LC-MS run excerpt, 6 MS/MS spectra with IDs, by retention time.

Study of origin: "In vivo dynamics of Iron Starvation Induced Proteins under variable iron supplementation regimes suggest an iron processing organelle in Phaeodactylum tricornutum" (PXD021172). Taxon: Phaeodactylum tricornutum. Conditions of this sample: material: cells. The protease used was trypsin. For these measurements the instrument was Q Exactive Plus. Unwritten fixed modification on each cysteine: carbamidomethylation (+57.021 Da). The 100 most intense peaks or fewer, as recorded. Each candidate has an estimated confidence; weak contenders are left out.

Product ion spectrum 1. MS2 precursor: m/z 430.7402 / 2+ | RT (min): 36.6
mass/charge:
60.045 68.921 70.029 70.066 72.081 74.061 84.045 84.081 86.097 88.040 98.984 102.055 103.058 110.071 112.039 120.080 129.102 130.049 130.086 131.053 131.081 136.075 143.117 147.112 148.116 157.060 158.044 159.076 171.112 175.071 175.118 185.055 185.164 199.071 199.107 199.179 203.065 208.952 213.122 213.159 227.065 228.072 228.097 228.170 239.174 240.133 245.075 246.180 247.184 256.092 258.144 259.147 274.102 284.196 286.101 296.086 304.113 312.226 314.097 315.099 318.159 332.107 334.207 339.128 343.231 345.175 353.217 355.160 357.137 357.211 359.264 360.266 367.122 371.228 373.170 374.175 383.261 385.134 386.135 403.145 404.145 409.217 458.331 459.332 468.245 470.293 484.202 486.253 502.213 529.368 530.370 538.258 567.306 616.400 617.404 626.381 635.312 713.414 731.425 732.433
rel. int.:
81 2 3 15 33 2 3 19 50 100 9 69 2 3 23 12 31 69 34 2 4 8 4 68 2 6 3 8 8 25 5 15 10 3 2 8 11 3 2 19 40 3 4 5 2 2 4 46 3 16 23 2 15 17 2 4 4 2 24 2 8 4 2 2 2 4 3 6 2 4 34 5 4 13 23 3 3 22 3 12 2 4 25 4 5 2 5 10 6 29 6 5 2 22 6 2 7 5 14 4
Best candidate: (ac)-SDSAVLVK, almost certain, 99%
Monoisotopic mass: 859.4651 Da
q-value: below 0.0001
Organism: Phaeodactylum tricornutum
Observed mass: 859.466 Da
Ions assigned: 60.045 -> imm S | 72.081 -> imm V | 84.081 -> imm K-NH3 | 86.097 -> imm L/I | 88.040 -> imm D | 102.055 -> a1 | 103.058 -> a1 13C | 129.102 -> y1-H2O | 130.049 -> b1 | 130.086 -> y1-NH3 | 131.053 -> b1 13C | 131.081 -> internal-SA-CO | 143.117 -> internal-AV-CO | 147.112 -> y1 | 148.116 -> y1 13C | 159.076 -> internal-SA | 171.112 -> internal-AV | 175.071 -> internal-DS-CO | 185.055 -> internal-DS-H2O | 185.164 -> internal-VL-CO | 203.065 -> internal-DS | 213.159 -> internal-VL | 227.065 -> b2-H2O | 228.170 -> y2-H2O | 240.133 -> internal-SAV-H2O | 245.075 -> b2 | 246.180 -> y2 | 247.184 -> y2 13C | 256.092 -> internal-DSA-H2O | 258.144 -> internal-SAV | 259.147 -> internal-SAV 13C | 274.102 -> internal-DSA | 284.196 -> internal-AVL | 304.113 -> a3 | 312.226 -> internal-VLV | 314.097 -> b3-H2O | 315.099 -> b3-H2O 13C | 332.107 -> b3 | 357.211 -> y7-H2O++ | 359.264 -> y3 | 360.266 -> y3 13C | 371.228 -> internal-SAVL | 373.170 -> internal-DSAV | 374.175 -> internal-DSAV 13C | 383.261 -> internal-AVLV | 385.134 -> b4-H2O | 386.135 -> b4-H2O 13C | 403.145 -> b4 | 404.145 -> b4 13C | 458.331 -> y4 | 459.332 -> y4 13C | 484.202 -> b5-H2O | 502.213 -> b5 | 529.368 -> y5 | 530.370 -> y5 13C | 616.400 -> y6 | 617.404 -> y6 13C | 713.414 -> y7-H2O | 731.425 -> y7 | 732.433 -> y7 13C

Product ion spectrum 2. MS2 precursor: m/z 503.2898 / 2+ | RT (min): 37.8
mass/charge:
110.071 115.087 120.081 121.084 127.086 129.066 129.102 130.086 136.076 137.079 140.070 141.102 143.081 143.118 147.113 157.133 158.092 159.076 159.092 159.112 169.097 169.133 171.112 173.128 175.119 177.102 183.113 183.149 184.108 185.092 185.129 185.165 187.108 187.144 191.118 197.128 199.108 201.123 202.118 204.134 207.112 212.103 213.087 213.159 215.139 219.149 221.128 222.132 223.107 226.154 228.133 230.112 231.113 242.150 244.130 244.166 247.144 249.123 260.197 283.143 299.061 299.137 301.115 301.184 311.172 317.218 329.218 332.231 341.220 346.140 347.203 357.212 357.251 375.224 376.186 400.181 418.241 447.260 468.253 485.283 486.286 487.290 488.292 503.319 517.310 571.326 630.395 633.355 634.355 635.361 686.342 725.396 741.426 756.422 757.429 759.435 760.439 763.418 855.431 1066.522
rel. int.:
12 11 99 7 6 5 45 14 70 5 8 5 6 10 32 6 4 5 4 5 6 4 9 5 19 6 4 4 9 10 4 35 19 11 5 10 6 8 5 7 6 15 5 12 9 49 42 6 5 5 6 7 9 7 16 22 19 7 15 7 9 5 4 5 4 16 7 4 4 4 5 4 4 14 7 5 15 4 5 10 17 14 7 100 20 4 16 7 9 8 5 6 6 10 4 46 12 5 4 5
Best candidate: FVEIVAATR, almost certain, 99%
Monoisotopic mass: 1004.5655 Da
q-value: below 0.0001
Organism: Phaeodactylum tricornutum
Observed mass: 1004.565 Da
Ions assigned: 120.081 -> imm F | 121.084 -> imm F 13C | 158.092 -> y1-NH3 | 175.119 -> y1 | 219.149 -> a2 | 242.150 -> internal-VAA | 244.130 -> internal-AAT | 247.144 -> b2 | 347.203 -> y3 | 376.186 -> b3 | 418.241 -> y4 | 517.310 -> y5 | 630.395 -> y6 | 741.426 -> y7-H2O | 759.435 -> y7 | 760.439 -> y7 13C

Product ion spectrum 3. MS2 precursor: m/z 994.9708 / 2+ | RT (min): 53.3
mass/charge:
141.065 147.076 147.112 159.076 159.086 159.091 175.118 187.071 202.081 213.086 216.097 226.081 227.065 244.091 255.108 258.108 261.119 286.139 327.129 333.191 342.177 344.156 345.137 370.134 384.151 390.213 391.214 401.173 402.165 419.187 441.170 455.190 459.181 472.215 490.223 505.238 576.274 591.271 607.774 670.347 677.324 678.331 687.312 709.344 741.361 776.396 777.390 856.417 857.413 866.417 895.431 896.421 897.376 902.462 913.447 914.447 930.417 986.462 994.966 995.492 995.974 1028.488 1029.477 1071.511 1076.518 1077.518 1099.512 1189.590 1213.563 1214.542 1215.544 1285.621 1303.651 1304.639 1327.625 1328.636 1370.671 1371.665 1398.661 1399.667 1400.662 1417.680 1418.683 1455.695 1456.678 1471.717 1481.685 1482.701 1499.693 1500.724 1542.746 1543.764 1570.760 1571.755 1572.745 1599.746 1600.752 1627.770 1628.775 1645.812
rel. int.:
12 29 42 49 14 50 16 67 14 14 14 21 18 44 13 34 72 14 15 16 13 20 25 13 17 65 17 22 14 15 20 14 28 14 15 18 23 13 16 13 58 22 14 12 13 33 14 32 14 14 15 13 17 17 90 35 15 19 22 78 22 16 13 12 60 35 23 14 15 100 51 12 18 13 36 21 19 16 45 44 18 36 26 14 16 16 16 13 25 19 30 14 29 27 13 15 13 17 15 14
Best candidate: DAASGGINNLYHVTADGWK, highly likely, 90%
Monoisotopic mass: 1987.9388 Da
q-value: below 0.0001
Organism: Phaeodactylum tricornutum
Observed mass: 1987.927 Da
Ions assigned: 147.112 -> y1 | 159.076 -> a2 | 159.091 -> imm W | 187.071 -> b2 | 202.081 -> internal-SGG | 216.097 -> internal-ASG | 244.091 -> internal-ADG | 258.108 -> b3 | 327.129 -> b4-H2O | 333.191 -> y2 | 342.177 -> internal-INN | 345.137 -> b4 | 384.151 -> b5-H2O | 390.213 -> y3 | 391.214 -> y3 13C | 402.165 -> b5 | 441.170 -> b6-H2O | 459.181 -> b6 | 505.238 -> y4 | 576.274 -> y5 | 677.324 -> y6 | 678.331 -> y6 13C | 709.344 -> y12++ | 776.396 -> y7 | 866.417 -> y16++ | 895.431 -> b10-H2O | 896.421 -> b10-NH3 | 913.447 -> b10 | 914.447 -> b10 13C | 986.462 -> precursor-NH3++ | 1189.590 -> y10 | 1213.563 -> b12 | 1285.621 -> y11-H2O | 1303.651 -> y11 | 1417.680 -> y12 | 1418.683 -> y12 13C | 1570.760 -> y14-NH3 | 1571.755 -> y14-NH3 13C | 1572.745 -> y14-NH3 13C2 | 1599.746 -> b16 | 1600.752 -> b16 13C | 1627.770 -> y15-NH3 | 1628.775 -> y15-NH3 13C
Looks chimeric with: ADVIDRGEGWDLATAGTNQ (2+, m/z 994.97): 147.076 -> y1 | 261.119 -> y2 | 286.139 -> b3 | 419.187 -> y4 | 490.223 -> y5 | 591.271 -> y6 | 670.347 -> b6 | 856.417 -> b8 | 1099.512 -> b10 | 1214.542 -> b11 | 1327.625 -> b12 | 1398.661 -> b13

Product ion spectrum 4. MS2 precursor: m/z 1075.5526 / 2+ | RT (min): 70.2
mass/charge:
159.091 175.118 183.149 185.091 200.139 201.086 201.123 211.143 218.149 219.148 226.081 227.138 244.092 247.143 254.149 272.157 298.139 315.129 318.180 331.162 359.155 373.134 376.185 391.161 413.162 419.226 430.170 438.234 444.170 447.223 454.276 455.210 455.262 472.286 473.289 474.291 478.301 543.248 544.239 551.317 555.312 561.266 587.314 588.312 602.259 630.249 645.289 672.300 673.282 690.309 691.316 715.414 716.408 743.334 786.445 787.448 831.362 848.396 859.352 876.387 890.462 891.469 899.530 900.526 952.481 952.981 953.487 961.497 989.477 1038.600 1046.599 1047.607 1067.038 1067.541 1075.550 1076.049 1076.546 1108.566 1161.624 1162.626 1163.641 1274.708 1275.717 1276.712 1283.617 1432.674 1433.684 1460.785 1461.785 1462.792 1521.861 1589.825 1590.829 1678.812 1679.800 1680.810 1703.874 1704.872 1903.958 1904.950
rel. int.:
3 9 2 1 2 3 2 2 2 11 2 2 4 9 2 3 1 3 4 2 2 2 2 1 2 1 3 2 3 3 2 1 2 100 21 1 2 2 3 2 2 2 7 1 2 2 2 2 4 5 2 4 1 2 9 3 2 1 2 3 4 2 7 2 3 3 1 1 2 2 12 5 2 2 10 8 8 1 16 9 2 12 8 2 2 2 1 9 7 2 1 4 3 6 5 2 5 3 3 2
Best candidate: FVAENEWIDFLAKDPSIR, almost certain, 99%
Monoisotopic mass: 2149.0844 Da
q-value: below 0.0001
Organism: Phaeodactylum tricornutum
Observed mass: 2149.091 Da
Ions assigned: 159.091 -> imm W | 175.118 -> y1 | 185.091 -> internal-PS | 200.139 -> internal-AK | 201.086 -> internal-AE | 201.123 -> internal-SI | 219.148 -> a2 | 226.081 -> internal-EN-H2O | 244.092 -> internal-EN | 247.143 -> b2 | 315.129 -> internal-AEN | 318.180 -> b3 | 373.134 -> internal-ENE | 376.185 -> internal-IDF | 419.226 -> a4 | 430.170 -> internal-NEW | 444.170 -> internal-AENE | 447.223 -> b4 | 454.276 -> y4-H2O | 455.262 -> y4-NH3 | 472.286 -> y4 | 473.289 -> y4 13C | 474.291 -> y4 13C2 | 544.239 -> b5-NH3 | 561.266 -> b5 | 587.314 -> y5 | 588.312 -> y5 13C | 672.300 -> b6-H2O | 673.282 -> b6-NH3 | 690.309 -> b6 | 691.316 -> b6 13C | 715.414 -> y6 | 786.445 -> y7 | 787.448 -> y7 13C | 848.396 -> a7 | 859.352 -> b7-NH3 | 876.387 -> b7 | 899.530 -> y8 | 900.526 -> y8 13C | 952.481 -> y16++ | 952.981 -> y16++ 13C | 953.487 -> y16++ 13C2 | 989.477 -> b8 | 1046.599 -> y9 | 1047.607 -> y9 13C | 1067.038 -> precursor-NH3++ | 1067.541 -> precursor-NH3++ 13C | 1075.550 -> precursor++ | 1076.049 -> precursor++ 13C | 1076.546 -> precursor++ 13C2 | 1161.624 -> y10 | 1162.626 -> y10 13C | 1274.708 -> y11 | 1275.717 -> y11 13C | 1276.712 -> y11 13C2 | 1460.785 -> y12 | 1461.785 -> y12 13C | 1462.792 -> y12 13C2 | 1589.825 -> y13 | 1590.829 -> y13 13C | 1678.812 -> b14 | 1703.874 -> y14 | 1704.872 -> y14 13C | 1903.958 -> y16 | 1904.950 -> y16 13C

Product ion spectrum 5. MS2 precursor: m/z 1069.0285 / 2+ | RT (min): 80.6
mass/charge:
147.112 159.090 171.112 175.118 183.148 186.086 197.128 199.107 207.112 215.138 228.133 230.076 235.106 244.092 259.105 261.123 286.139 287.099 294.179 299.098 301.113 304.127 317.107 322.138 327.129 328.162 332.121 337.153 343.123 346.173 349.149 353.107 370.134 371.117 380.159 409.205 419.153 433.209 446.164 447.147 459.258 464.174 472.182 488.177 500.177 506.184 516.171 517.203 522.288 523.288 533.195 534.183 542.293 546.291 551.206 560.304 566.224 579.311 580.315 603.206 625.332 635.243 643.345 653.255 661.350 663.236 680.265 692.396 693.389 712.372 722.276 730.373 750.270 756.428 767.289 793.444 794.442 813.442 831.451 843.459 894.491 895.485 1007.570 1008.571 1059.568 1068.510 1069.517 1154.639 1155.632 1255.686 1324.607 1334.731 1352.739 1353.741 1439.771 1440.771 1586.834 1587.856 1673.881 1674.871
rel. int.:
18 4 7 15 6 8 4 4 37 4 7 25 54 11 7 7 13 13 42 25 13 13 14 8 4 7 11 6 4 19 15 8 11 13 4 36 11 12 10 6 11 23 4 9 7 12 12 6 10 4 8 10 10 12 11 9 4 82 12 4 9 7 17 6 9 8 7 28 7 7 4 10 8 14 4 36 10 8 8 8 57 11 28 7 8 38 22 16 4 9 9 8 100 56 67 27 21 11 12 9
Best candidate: YANDSFSPTFITTIGIDFK, almost certain, 99%
Monoisotopic mass: 2136.0415 Da
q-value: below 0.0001
Organism: Phaeodactylum tricornutum
Observed mass: 2136.042 Da
Ions assigned: 147.112 -> y1 | 171.112 -> internal-IG | 186.086 -> internal-AN | 197.128 -> internal-IT-H2O | 199.107 -> internal-PT | 207.112 -> a2 | 215.138 -> internal-IT | 230.076 -> internal-ND | 235.106 -> b2 | 286.139 -> internal-SPT | 294.179 -> y2 | 299.098 -> internal-NDS-H2O | 301.113 -> internal-AND | 304.127 -> internal-SFS-H2O | 317.107 -> internal-NDS | 322.138 -> internal-SFS | 328.162 -> internal-PTF-H2O | 332.121 -> b3-NH3 | 346.173 -> internal-PTF | 349.149 -> b3 | 409.205 -> y3 | 433.209 -> internal-FSPT | 446.164 -> b4-H2O | 447.147 -> b4-NH3 | 459.258 -> internal-PTFI | 464.174 -> b4 | 522.288 -> y4 | 523.288 -> y4 13C | 533.195 -> b5-H2O | 534.183 -> b5-NH3 | 551.206 -> b5 | 560.304 -> internal-PTFIT | 579.311 -> y5 | 580.315 -> y5 13C | 661.350 -> internal-PTFITT | 680.265 -> b6-H2O | 692.396 -> y6 | 767.289 -> b7-H2O | 793.444 -> y7 | 794.442 -> y7 13C | 894.491 -> y8 | 1007.570 -> y9 | 1008.571 -> y9 13C | 1154.639 -> y10 | 1255.686 -> y11 | 1334.731 -> y12-H2O | 1352.739 -> y12 | 1353.741 -> y12 13C | 1439.771 -> y13 | 1440.771 -> y13 13C | 1586.834 -> y14 | 1673.881 -> y15 | 1674.871 -> y15 13C

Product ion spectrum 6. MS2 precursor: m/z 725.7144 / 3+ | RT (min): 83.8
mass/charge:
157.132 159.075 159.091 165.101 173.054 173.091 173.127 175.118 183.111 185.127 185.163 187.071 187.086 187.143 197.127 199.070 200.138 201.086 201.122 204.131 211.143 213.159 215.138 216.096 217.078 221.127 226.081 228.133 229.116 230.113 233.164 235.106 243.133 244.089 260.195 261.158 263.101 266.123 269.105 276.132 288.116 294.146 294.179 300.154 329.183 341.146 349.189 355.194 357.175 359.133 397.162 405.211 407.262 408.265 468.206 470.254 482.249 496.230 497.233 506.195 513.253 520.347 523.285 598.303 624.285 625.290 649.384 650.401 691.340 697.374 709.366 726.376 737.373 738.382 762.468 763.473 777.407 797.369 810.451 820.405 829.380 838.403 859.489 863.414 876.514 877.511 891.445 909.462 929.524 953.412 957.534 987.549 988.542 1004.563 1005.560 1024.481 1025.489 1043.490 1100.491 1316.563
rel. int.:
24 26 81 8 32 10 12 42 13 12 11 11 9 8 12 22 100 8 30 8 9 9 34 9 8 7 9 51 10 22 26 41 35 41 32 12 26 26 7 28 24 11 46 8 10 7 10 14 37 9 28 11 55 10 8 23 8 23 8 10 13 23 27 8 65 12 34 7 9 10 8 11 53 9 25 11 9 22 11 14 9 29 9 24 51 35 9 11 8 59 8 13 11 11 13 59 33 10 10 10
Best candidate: NIMHQITADFQNLEIFLK, almost certain, 99%
Monoisotopic mass: 2174.1194 Da
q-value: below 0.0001
Organism: Phaeodactylum tricornutum
Observed mass: 2174.121 Da
Ions assigned: 200.138 -> a2 | 204.131 -> y3++ | 228.133 -> b2 | 260.195 -> y2 | 288.116 -> internal-TAD | 357.175 -> internal-NLE | 397.162 -> internal-MHQ | 407.262 -> y3 | 408.265 -> y3 13C | 470.254 -> internal-NLEI | 496.230 -> b4 | 497.233 -> b4 13C | 520.347 -> y4 | 624.285 -> b5 | 625.290 -> b5 13C | 649.384 -> y5 | 737.373 -> b6 | 738.382 -> b6 13C | 762.468 -> y6 | 763.473 -> y6 13C | 820.405 -> b7-H2O | 838.403 -> b7 | 859.489 -> y7-NH3 | 876.514 -> y7 | 877.511 -> y7 13C | 891.445 -> b8-H2O | 909.462 -> b8 | 987.549 -> y8-NH3 | 1004.563 -> y8 | 1005.560 -> y8 13C | 1024.481 -> b9 | 1025.489 -> b9 13C